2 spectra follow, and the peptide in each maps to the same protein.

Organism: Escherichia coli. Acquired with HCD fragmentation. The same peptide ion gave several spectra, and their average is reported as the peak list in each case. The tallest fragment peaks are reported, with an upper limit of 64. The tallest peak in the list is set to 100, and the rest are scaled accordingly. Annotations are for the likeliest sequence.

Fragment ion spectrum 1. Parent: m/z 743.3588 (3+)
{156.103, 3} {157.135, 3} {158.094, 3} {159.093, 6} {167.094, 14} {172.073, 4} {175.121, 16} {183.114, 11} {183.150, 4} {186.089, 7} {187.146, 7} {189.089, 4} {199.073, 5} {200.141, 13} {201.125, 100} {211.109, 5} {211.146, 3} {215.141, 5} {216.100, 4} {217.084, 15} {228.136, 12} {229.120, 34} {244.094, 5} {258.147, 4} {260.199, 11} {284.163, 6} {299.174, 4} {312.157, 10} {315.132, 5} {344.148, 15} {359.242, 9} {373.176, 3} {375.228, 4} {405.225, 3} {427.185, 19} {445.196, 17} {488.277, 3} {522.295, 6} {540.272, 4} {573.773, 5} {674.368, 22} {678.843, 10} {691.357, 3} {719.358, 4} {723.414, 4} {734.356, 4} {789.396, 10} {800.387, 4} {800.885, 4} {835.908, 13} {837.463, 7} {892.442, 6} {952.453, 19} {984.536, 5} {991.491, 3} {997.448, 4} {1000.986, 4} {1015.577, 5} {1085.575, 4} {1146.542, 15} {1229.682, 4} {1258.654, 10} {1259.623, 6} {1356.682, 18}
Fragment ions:
- y1-NH3+, 158.09
- Imm-W, 159.09
- y1+, 175.12
- PL-CO internal, 183.15
- AN internal, 186.09
- TI-CO internal, 187.15
- DT-CO internal, 189.09
- DT-H2O internal, 199.07
- a2+, 201.13
- b2-H2O+, 211.11
- PL internal, 211.15
- TI internal, 215.14
- NE-CO internal, 216.10
- DT internal, 217.08
- b2+, 229.12
- NE internal, 244.09
- IAN internal, 299.17
- ANE internal, 315.13
- b3+, 344.15
- y3+, 359.24
- PLH(+57.02) internal, 405.23
- b4-H2O+, 427.19
- b4+, 445.20
- b5-H2O+, 540.27
- y8++, 573.77
- y5+, 674.37
- y10++, 678.84
- y11-H2O++, 734.36
- y6+, 789.40
- y12++, 800.39
- y12++ iso1, 800.89
- y13++, 835.91
- y14++, 892.44
- y7+, 952.45
- y8+, 1146.54
- y9+, 1259.62
- y10+, 1356.68
ID: DLDTIANEPLH(+57.02)YDWEALR (near certain)

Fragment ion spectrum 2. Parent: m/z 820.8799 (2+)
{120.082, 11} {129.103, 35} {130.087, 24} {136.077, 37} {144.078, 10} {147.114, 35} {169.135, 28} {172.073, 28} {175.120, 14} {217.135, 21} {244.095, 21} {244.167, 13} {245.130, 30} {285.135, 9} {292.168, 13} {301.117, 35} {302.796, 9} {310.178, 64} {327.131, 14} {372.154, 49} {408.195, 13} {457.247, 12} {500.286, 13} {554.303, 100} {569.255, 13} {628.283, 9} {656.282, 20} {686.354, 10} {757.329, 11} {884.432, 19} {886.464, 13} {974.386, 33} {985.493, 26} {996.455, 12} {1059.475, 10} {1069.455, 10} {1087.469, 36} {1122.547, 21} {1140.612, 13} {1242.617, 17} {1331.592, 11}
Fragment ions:
- Imm-F, 120.08
- y1-H2O+, 129.10
- y1-NH3+, 130.09
- Imm-Y, 136.08
- a2+, 144.08
- y1+, 147.11
- b2+, 172.07
- PF-CO internal, 217.14
- PF internal, 245.13
- FH internal, 285.14
- y2-H2O+, 292.17
- b3+, 301.12
- y2+, 310.18
- b4+, 372.15
- PFY internal, 408.20
- y3+, 457.25
- y4+, 554.30
- a6+, 628.28
- b6+, 656.28
- b7+, 757.33
- y7+, 884.43
- b9+, 974.39
- y8+, 985.49
- a10+, 1059.48
- b10-H2O+, 1069.46
- b10+, 1087.47
- y9+, 1122.55
- b12+, 1331.59
ID: (+57.02)-GGEAFHTGC(+57.02)IPFYK (near certain)

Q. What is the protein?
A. Ribonucleoside-diphosphate reductase 1 subunit alpha (nrdA, P00452).

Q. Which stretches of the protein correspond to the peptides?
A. GGEAFHTGCIPFYK (270-283), DLDTIANEPLHYDWEALR (586-603).

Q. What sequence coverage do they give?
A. They account for 32 of the protein's 761 residues (4%).